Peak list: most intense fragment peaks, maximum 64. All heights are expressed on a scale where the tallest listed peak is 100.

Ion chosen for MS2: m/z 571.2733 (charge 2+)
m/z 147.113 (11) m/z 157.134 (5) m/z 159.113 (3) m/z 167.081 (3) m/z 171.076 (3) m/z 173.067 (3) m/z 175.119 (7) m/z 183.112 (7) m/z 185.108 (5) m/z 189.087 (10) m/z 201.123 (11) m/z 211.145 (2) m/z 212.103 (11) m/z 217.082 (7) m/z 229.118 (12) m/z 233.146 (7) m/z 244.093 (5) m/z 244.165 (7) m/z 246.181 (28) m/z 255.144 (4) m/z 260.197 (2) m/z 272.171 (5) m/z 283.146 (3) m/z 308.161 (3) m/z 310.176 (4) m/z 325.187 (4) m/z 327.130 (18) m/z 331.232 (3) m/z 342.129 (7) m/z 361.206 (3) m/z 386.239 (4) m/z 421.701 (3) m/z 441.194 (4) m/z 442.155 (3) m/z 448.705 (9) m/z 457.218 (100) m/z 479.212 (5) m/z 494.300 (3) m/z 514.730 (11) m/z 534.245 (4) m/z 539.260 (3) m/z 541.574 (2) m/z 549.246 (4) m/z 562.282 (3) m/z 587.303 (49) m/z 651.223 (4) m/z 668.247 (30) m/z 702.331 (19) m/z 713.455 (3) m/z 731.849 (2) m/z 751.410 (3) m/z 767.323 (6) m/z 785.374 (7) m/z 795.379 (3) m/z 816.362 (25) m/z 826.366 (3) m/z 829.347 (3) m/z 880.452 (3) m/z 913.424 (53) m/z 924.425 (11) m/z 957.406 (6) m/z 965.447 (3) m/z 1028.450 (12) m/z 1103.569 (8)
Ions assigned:
  147.113 y1 +K
  246.181 y2 +V
  361.206 y3 +D
  587.303 y5 +PE
  702.331 y6 +D
  913.424 y8 +PN
  457.218 y8 2+
  1028.450 y9 +D
  514.730 y9 2+
  229.118 b2 +ID
  448.705 y8-NH3 2+
  308.161 b3-H2O
  201.123 a2
  212.103 internal PN
  327.130 internal DPN
  342.129 internal DPE
  441.194 internal PEDV
  442.155 internal DPND
  668.247 internal PNDPED
Matches:
#1 IDPNDPEDVK (firm, 99%)
Calculated mass: 1140.5299 Da
Intensity explained: 64%
Cleavages seen: 7 of 9
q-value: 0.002
Precursor neutral mass: 1140.532 Da
Order taken from the database: P3-N4, P6-E7

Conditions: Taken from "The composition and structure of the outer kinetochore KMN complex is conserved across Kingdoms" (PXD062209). This one is from Arabidopsis thaliana. Conditions of this sample: material: cell suspension culture; extract: GSrhino affinity purification, on-bead digest. Digestion enzyme: trypsin. MS used: Q Exactive.